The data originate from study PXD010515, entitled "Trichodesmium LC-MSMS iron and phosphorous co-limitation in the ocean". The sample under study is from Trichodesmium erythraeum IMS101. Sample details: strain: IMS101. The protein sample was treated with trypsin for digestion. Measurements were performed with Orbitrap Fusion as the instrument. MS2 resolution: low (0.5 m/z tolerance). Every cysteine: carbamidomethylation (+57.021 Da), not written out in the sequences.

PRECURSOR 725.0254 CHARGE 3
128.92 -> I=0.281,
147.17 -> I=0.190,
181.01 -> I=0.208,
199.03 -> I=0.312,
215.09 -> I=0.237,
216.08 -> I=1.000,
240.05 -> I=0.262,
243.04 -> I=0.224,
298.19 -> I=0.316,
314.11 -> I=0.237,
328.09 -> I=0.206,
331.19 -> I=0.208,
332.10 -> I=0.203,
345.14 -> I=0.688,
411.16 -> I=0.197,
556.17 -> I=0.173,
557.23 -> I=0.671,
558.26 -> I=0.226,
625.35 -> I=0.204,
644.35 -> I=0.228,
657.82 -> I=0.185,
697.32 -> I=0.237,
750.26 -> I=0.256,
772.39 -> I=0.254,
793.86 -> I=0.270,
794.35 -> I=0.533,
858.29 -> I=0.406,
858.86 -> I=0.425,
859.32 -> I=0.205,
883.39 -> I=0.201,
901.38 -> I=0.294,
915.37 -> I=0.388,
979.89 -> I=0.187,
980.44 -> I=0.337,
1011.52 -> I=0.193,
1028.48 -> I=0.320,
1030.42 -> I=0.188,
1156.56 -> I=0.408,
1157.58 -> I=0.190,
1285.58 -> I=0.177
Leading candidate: SQEIESDVEKQQQSPEALK (very strong, 99%)
Molecular formula: C90H149N25O37; Calculated monoisotopic mass: 2172.0546 Da; Precursor mass error: -0.1 ppm; Backbone bonds with an ion: 13 of 18; Protein match: Tetratricopeptide TPR_2 (Tery_3314, Q10ZA6); Position in protein: 243-261
Matched peaks:
128.92 -> I=0.281 = unassigned,
147.17 -> I=0.190 = y1,
181.01 -> I=0.208 = unassigned,
199.03 -> I=0.312 = b2-NH3,
215.09 -> I=0.237 = unassigned,
216.08 -> I=1.000 = b2,
240.05 -> I=0.262 = unassigned,
243.04 -> I=0.224 = unassigned,
298.19 -> I=0.316 = unassigned,
314.11 -> I=0.237 = unassigned,
328.09 -> I=0.206 = b3-NH3,
331.19 -> I=0.208 = y3,
332.10 -> I=0.203 = unassigned,
345.14 -> I=0.688 = b3,
411.16 -> I=0.197 = unassigned,
556.17 -> I=0.173 = unassigned,
557.23 -> I=0.671 = y5,
558.26 -> I=0.226 = y5 M+1,
625.35 -> I=0.204 = unassigned,
644.35 -> I=0.228 = y6,
657.82 -> I=0.185 = unassigned,
697.32 -> I=0.237 = unassigned,
750.26 -> I=0.256 = y13++,
772.39 -> I=0.254 = y7,
793.86 -> I=0.270 = unassigned,
794.35 -> I=0.533 = y14++,
858.29 -> I=0.406 = unassigned,
858.86 -> I=0.425 = y15++,
859.32 -> I=0.205 = unassigned,
883.39 -> I=0.201 = y8-NH3,
901.38 -> I=0.294 = unassigned,
915.37 -> I=0.388 = y16++,
979.89 -> I=0.187 = y17++,
980.44 -> I=0.337 = unassigned,
1011.52 -> I=0.193 = y9-NH3,
1028.48 -> I=0.320 = y9,
1030.42 -> I=0.188 = unassigned,
1156.56 -> I=0.408 = y10,
1157.58 -> I=0.190 = y10 M+1,
1285.58 -> I=0.177 = y11